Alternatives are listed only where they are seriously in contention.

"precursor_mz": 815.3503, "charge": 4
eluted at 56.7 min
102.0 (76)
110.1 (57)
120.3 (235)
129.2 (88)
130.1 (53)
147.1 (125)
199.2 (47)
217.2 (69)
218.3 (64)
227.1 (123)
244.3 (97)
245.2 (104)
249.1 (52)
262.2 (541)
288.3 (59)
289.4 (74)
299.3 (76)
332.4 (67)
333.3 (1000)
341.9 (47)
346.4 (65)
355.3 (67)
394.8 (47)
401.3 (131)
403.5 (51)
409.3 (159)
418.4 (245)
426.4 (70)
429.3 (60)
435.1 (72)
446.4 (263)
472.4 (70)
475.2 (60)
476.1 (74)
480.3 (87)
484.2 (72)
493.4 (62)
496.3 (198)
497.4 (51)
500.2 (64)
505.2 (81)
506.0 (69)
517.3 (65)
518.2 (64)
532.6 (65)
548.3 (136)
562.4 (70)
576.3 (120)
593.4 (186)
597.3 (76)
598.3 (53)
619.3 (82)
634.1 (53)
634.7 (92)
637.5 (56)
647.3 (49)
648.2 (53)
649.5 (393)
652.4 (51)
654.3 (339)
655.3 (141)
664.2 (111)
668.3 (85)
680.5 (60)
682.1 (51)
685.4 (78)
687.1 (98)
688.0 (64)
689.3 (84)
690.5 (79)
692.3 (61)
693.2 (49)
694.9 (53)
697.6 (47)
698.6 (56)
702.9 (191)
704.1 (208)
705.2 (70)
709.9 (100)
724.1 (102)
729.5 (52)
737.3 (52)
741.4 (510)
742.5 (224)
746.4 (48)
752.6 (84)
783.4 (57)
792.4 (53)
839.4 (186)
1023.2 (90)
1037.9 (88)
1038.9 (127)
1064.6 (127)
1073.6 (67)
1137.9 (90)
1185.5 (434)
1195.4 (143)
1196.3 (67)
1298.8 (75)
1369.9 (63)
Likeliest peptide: MTVAHM[Oxidation]WFDN[Deamidated]QIHEADTTEDQSGTSFDK, 30%; alternatively MTVAHM[Oxidation]WFDNQIHEADTTEDQSGTSFDK with an M+1 precursor, 25%; alternatively M[Oxidation]TVAHMWFDNQ[Deamidated]IHEADTTEDQSGTSFDK, 20%; alternatively MTVAHM[Oxidation]WFDNQ[Deamidated]IHEADTTEDQSGTSFDK, 15%
Protein: Sodium/potassium-transporting ATPase subunit alpha-3 (Atp1a3, Q6PIC6) | Position in protein: 376-403 | Protein's organism: Mus musculus | Measured neutral mass: 3257.372 Da
Ions assigned under the best match: 110.1 immonium H; 129.2 y(1)-H2O; 147.1 y(1); 245.2 y(2)-NH3; 262.2 y(2); 299.3 y(5)^2; 409.3 y(3); 496.3 y(4); 497.4 y(4) 13C; 597.3 y(5); 654.3 y(6); 655.3 y(6) 13C; 741.4 y(7); 742.5 y(7) 13C; 1023.2 b(17)^2; 1064.6 b(18)-H2O^2; 1073.6 b(18)^2; 1137.9 b(19)^2; 1195.4 b(20)^2

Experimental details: Sample from Mus musculus. Recorded for this sample: material: retina; genotype: RhoP23H/WT heterozygous; health: retinitis pigmentosa model (autosomal dominant). Peptides were generated by digestion with trypsin. Spectra from Orbitrap Fusion Lumos, fragmentation method HCD. The fragment scans are low resolution (about ±0.5 m/z).